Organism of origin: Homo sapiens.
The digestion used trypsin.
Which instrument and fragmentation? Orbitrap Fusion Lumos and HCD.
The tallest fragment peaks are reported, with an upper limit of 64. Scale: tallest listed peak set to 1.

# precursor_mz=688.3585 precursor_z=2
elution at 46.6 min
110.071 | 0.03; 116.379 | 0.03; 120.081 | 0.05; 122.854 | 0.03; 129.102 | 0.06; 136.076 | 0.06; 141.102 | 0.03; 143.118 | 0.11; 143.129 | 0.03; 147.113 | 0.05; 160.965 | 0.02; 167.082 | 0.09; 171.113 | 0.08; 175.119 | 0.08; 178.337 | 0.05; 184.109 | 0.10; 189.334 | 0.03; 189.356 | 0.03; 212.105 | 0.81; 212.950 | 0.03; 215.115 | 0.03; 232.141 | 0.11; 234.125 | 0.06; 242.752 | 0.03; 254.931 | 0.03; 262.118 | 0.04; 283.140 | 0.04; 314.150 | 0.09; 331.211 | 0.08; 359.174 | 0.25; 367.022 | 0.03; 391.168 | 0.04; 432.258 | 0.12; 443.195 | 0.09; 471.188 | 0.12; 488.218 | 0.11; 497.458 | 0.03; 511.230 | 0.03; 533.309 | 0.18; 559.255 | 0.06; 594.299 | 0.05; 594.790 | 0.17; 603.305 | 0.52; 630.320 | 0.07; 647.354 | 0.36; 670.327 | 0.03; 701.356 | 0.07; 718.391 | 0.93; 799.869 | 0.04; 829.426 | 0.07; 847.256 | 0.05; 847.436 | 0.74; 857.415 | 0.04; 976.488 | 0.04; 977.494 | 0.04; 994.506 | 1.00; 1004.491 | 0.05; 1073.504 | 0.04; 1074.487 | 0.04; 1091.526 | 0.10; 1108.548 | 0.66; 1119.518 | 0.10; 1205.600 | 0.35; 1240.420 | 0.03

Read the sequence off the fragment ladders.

Taking the precursor at m/z 688.3585 with its charge of 2+, we get a neutral mass of 1374.702 Da.

Beginning at water plus a proton (19.018), read the y ions from the C-terminus:
y1 175.119: +156.101 = R
y2 232.141: +57.022 = G
y3 331.211: +99.070 = V
y4 432.258: +101.047 = T
y5 533.309: +101.051 = T
y6 647.354: +114.045 = N
y7 718.391: +71.037 = A
y8 847.436: +129.045 = E
y9 994.506: +147.070 = F
y10 1108.548: +114.042 = N
y11 1205.600: +97.052 = P
Going from the last y ion to the whole peptide (MH+): 170.11 = a mass that would fit A + V, or G + L/I

These singly charged ions give only part of the sequence: <gap 170.11>PNFEANTTVGR.

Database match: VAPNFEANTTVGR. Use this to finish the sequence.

Gap 170.11 -> VA (170.106)
The peptide's calculated mass is 1374.689 Da.

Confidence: 99%
Ion assignments: 175.119 -> y1, 232.141 -> y2, 331.211 -> y3, 432.258 -> y4, 533.309 -> y5, 647.354 -> y6, 718.391 -> y7, 847.436 -> y8, 994.506 -> y9, 1108.548 -> y10, 1205.600 -> y11, 603.305 -> y11 2+, 171.113 -> b2, 215.115 -> y2-NH3, 630.320 -> y6-NH3, 829.426 -> y8-H2O, 976.488 -> y9-H2O, 1091.526 -> y10-NH3, 594.299 -> y11-H2O 2+, 594.790 -> y11-NH3 2+, 143.118 -> a2, 184.109 -> internal PN-CO, 212.105 -> internal PN, 283.140 -> internal APN, 359.174 -> internal PNF, 391.168 -> internal NFE, 488.218 -> internal PNFE, 559.255 -> internal PNFEA, 120.081 -> imm. F, 977.494 -> y9-H2O M+1